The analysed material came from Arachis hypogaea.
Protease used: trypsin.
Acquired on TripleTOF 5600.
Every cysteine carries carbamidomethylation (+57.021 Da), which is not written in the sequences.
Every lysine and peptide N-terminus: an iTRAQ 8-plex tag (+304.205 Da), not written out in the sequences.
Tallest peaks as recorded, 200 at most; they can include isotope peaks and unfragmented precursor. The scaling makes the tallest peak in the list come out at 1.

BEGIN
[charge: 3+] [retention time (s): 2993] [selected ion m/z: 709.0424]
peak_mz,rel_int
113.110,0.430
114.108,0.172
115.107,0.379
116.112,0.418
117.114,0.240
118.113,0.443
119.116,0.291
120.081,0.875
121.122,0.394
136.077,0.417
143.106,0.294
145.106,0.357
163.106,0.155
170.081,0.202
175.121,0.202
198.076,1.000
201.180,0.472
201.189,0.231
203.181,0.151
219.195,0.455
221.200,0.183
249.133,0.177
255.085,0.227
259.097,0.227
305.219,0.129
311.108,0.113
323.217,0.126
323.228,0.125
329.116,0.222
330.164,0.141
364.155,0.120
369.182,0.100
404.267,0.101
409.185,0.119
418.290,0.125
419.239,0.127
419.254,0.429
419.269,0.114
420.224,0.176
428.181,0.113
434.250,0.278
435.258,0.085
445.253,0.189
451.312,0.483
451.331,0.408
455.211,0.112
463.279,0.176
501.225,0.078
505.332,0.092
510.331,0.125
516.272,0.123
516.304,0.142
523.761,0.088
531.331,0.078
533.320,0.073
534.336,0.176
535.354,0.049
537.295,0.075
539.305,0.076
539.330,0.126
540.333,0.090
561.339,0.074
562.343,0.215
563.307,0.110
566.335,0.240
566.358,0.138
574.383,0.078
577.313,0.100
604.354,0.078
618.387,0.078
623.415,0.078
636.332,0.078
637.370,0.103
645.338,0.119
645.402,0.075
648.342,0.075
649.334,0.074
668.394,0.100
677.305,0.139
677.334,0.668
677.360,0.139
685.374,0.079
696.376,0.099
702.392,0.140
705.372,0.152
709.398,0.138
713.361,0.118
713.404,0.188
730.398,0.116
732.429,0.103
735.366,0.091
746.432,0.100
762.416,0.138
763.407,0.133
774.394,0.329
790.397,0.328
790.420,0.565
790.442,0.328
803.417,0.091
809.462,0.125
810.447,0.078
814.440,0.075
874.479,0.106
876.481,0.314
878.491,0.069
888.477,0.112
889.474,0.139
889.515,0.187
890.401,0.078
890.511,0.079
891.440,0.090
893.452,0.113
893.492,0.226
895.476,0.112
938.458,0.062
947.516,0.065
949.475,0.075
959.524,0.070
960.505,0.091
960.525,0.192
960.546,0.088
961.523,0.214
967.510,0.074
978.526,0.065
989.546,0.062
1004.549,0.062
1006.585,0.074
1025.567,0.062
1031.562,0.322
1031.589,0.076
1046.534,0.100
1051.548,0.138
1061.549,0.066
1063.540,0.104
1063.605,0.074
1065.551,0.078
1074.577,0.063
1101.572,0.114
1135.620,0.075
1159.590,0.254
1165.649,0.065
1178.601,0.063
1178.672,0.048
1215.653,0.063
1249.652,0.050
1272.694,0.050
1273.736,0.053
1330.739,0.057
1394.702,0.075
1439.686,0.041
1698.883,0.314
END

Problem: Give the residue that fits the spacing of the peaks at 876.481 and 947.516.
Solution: The gap equals 71.035 and corresponds to alanine (A), which has a residue mass of 71.037.

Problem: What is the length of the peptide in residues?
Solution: Number of residues: 13.

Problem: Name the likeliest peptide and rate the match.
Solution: {"EENLVAAFAYFDK": "99%"}

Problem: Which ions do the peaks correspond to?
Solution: 677.334 -> b3 | 790.420 -> b4 | 451.312 -> y1 | 118.113 -> reporter | 113.110 -> reporter | 116.112 -> reporter | 136.077 -> immonium Y | 121.122 -> reporter | 115.107 -> reporter | 1031.562 -> b7 | 876.481 -> y4 | 119.116 -> reporter | 434.250 -> b1 | 566.335 -> y2 | 117.114 -> reporter | 961.523 -> b6 M+1 | 960.525 -> b6 | 713.404 -> y3 | 114.108 -> reporter | 889.474 -> b5 | 563.307 -> b2 | 696.376 -> y3-NH3 | 1394.702 -> b10-H2O | 649.334 -> a3 | 947.516 -> y5 | 1249.652 -> b9